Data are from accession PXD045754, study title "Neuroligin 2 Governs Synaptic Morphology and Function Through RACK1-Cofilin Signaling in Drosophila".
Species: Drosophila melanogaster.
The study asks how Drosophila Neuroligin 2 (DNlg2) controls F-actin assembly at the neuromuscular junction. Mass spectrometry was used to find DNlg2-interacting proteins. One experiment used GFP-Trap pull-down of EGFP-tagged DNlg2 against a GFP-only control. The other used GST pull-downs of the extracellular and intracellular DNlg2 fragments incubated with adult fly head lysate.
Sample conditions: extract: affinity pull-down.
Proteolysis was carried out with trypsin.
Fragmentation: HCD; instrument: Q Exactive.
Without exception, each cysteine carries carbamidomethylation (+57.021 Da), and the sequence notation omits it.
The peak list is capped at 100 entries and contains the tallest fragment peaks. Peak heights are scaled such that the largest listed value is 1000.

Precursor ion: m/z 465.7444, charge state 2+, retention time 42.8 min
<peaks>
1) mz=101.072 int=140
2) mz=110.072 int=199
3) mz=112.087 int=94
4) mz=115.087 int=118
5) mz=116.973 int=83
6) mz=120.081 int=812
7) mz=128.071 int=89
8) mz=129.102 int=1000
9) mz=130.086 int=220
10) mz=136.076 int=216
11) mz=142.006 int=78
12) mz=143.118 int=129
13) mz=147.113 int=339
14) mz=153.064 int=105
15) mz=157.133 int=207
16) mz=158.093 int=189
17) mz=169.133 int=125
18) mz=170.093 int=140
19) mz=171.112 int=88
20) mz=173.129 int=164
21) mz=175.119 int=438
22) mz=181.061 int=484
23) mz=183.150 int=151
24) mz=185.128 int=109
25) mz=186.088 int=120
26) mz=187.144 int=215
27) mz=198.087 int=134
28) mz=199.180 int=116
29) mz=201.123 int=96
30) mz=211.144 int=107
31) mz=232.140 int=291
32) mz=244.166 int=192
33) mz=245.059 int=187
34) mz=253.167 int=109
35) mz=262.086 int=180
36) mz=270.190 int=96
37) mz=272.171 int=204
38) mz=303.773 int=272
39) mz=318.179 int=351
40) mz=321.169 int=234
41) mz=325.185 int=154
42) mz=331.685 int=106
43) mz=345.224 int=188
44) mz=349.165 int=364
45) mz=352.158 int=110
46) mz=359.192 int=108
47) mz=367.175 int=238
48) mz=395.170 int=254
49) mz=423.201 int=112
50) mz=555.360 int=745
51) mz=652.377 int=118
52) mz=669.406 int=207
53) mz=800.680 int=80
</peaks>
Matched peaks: y_1+ +R 175.119, y_2+ +G 232.140, y_3+ +L 345.224, y_5+ +PL 555.360, y_6+ +N 669.406, b_2+ +NM(ox) 262.086, y_1-NH3+ 158.093, y_6-NH3+ 652.377, b_2-CH4SO+ 198.087, b_2-NH3+ 245.059, int NPL 325.185, imm(R-NH3) 112.087
Top candidate: NM(ox)NPLLGR (confidence 99%)
Modified residues: oxidation on M2
Elemental formula: C38H67N13O12S
Theoretical neutral mass: 929.4753 Da
Mass error: -1.1 ppm
Share of listed intensity explained: 26%
Cleavages seen: 5 of 7
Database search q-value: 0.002
Protein match: Sideroflexin-1-3 (Sfxn1-3, Q9VN13)
Residues: 170-177
Precursor neutral mass: 929.474 Da
Order not shown by the fragments: N1-M2, P4-L5